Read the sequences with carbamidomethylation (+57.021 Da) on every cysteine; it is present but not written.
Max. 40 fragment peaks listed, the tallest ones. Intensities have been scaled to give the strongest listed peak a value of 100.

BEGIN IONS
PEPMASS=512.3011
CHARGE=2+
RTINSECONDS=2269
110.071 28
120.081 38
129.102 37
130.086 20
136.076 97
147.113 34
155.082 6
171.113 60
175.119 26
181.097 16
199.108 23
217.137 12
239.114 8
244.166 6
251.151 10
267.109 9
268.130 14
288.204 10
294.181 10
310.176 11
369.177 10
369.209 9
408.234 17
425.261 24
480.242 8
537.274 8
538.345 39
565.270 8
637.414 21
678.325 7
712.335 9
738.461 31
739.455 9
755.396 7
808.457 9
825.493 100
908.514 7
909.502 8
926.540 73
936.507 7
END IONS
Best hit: PTSTVIHIR
Match probability: 0.99
Other contenders: none close
Modified residues: none; Molecular formula: C45H78N14O13; Monoisotopic mass: 1022.5873 Da; Explained intensity: 57%; Bonds covered: 8 of 8
Peak identities: y7 825.493, y8 926.540, a2 171.113, y4 538.345, y6 738.461, immonium H 110.071, y1 175.119, y3 425.261, b2 199.108, y5 637.414, y3-NH3 408.234, b2-H2O 181.097, b3-H2O 268.130, b4-H2O 369.177, int. IH 251.151, y2 288.204

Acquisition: The material is from Homo sapiens. Conditions of this sample: clinical group: histologically normal; time: adult; material: ovary; extract: basic reversed-phase peptide fractionation; method: basic reversed-phase fractionation, LTQ Orbitrap Elite; fraction: 09. Precursor fragmentation: HCD.